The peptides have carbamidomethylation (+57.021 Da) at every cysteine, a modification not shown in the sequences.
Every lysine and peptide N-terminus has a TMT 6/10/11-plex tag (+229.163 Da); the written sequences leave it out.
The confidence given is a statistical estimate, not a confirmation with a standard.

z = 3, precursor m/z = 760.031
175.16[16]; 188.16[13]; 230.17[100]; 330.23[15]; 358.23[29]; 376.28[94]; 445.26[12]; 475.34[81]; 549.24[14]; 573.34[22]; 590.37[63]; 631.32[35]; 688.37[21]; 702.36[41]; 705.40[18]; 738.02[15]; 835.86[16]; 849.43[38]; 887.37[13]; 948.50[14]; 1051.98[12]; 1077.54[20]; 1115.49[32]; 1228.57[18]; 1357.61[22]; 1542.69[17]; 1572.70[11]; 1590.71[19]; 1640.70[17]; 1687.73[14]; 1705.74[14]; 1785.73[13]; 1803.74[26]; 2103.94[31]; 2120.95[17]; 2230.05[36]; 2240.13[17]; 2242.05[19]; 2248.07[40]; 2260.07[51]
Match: QSGEAFVELESEDDVK, carrying a calcium ion in place of two protons (+37.947 Da) at an undetermined site
Probability: 90%
Protein: Heterogeneous nuclear ribonucleoprotein F (Hnrnpf, Q9Z2X1)
Residues: 53-68
Peak labels:
y(1) 376.28
y(2) 475.34
y(3) 590.37
y(4) 705.40
b(1) 358.23
b(2) 445.26
b(4) 631.32
b(5) 702.36
b(6) 849.43
b(7) 948.50
b(8) 1115.49
b(9) 1228.57
b(10) 1357.61
b(14) 1803.74
y(3)-NH3 573.34
y(4)-NH3 688.37
b(14)-H2O 1785.73
a(1) 330.23
cleaved tag 230.17

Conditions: The material is from Mus musculus. Ex vivo enhanced RNA interactome capture (eRIC) was used to define the RNA-bound proteomes of mouse brain, kidney and liver, comparing UV-crosslinked organ cryosections with non-crosslinked controls and with the total proteome input. Conditions of this sample: strain: C57BL/6J; genotype: wild type. Digested with trypsin. The data come from Orbitrap Fusion Lumos.